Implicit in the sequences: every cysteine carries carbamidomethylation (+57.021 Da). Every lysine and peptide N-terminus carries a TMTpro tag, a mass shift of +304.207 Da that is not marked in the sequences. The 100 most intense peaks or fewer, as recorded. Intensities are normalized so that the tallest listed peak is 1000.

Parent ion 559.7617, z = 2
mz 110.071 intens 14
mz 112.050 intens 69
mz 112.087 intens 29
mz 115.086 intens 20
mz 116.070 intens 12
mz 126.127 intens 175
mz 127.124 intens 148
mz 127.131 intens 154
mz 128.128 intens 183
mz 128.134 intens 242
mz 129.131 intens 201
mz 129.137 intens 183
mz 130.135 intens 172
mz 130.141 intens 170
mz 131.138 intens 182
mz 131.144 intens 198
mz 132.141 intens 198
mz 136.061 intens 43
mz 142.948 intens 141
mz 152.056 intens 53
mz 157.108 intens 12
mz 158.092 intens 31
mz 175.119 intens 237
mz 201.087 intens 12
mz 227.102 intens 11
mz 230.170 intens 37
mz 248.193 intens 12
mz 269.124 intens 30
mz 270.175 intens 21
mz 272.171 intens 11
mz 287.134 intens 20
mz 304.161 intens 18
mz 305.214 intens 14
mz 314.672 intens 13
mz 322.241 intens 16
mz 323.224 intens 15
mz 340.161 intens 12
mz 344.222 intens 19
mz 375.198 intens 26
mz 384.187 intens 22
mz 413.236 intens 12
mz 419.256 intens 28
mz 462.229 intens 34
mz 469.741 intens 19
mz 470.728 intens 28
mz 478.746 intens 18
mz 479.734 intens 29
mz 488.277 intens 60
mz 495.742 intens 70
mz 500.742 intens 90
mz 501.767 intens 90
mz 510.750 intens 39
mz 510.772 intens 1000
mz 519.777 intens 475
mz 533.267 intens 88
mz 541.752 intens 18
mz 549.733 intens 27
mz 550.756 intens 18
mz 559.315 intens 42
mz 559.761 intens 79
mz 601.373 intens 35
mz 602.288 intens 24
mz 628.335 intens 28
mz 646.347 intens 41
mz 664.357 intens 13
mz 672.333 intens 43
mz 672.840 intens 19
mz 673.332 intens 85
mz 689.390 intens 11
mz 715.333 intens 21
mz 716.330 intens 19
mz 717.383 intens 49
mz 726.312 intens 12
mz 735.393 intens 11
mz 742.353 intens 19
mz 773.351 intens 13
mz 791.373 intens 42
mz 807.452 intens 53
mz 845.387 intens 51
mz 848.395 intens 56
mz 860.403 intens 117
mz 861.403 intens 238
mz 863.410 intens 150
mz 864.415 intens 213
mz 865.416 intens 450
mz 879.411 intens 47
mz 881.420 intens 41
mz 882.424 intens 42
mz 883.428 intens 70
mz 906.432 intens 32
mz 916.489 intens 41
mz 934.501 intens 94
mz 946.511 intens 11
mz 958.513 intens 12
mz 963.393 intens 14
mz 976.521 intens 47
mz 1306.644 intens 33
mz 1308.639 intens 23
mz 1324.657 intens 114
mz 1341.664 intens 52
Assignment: NS(+79.97)ASAER
Est. probability: 0.99
Other possibilities: -
Modified residues: phosphorylation on S2; Precursor error: -0.1 ppm; Intensity explained: 51%; Bond coverage: 6 of 6; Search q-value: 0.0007; Organism: Mus musculus; Measured neutral mass: 1117.509 Da
Assigned peaks:
immonium R-NH3 112.09
reporter ion 126.13
reporter ion 127.12
reporter ion 127.13
reporter ion 128.13
reporter ion 128.13
reporter ion 129.13
reporter ion 129.14
reporter ion 130.14
reporter ion 130.14
reporter ion 131.14
reporter ion 131.14
reporter ion 132.14
y1-H2O 157.11
y1-NH3 158.09
y1 175.12
y2-NH3 287.13
y2 304.16
whole tag 305.21
y3 375.20
b1 419.26
y4 462.23
b2-H3PO4 488.28
p-H3PO4^2 510.77
y5 533.27
p-H2O^2 550.76
p^2 559.76
y6-H3PO4 602.29
b4-H3PO4 646.35
b5-H3PO4 717.38
b4-H2O 726.31

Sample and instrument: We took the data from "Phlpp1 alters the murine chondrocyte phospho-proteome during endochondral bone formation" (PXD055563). Sample source (organism): Mus musculus. Experimental condition: material: chondrocytes; extract: phosphopeptide enriched (Fe-NTA); fraction: 02. The protease here was trypsin. Mass spectrometer used: Orbitrap Fusion Lumos.